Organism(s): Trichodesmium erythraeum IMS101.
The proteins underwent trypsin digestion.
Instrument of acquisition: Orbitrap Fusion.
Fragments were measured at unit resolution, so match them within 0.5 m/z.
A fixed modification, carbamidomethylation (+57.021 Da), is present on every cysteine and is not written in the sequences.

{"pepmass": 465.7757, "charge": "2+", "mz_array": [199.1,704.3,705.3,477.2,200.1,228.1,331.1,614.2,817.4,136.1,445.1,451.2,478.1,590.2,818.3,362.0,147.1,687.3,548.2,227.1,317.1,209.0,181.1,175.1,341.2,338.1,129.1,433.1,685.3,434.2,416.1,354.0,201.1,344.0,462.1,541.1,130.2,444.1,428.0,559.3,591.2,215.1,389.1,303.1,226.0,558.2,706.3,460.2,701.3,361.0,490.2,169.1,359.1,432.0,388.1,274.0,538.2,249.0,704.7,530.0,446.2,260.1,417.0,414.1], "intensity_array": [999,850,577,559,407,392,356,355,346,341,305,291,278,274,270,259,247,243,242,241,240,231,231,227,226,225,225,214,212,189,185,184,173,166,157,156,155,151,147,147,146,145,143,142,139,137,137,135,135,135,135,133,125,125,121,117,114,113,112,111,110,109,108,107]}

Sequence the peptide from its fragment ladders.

The precursor ion at m/z 465.7757 carries charge 2+, so its neutral mass is 929.537 Da.

y ions in order from the C-terminus, measured from water plus a proton (19.018):
y1 147.1: +128.1 = K/Q
y2 260.1: +113.0 = L/I
y3 317.1: +57.0 = G
y4 477.2: +160.1 = C(+57.02)
y5 590.2: +113.0 = L/I
y6 704.3: +114.1 = N
y7 817.4: +113.1 = L/I
The last y ion falls 113.1 short of MH+, which corresponds to L/I

In the b series, reading runs from the N-terminus and begins at a proton (1.007):
b2 227.1: +226.1 = a gap consistent with E + P, or L/I + L/I
b3 341.2: +114.1 = N
b5 614.2: +273.0 = a gap consistent with C(+57.02) + L/I, or S + W
End of the b ladder to MH+ - H2O: 298.3 = a gap of unknown composition

Peptide: LLNICGIK | calculated mass: 929.537 Da. The mass differences alone cannot distinguish L from I or K from Q.

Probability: 99%
Annotated peaks: y1 (147.1) | y2 (260.1) | y3 (317.1) | y4 (477.2) | y5 (590.2) | y6 (704.3) | y7 (817.4) | b2 (227.1) | b3 (341.2) | b5 (614.2) | y6-NH3 (687.3) | b2-H2O (209.0) | a2 (199.1)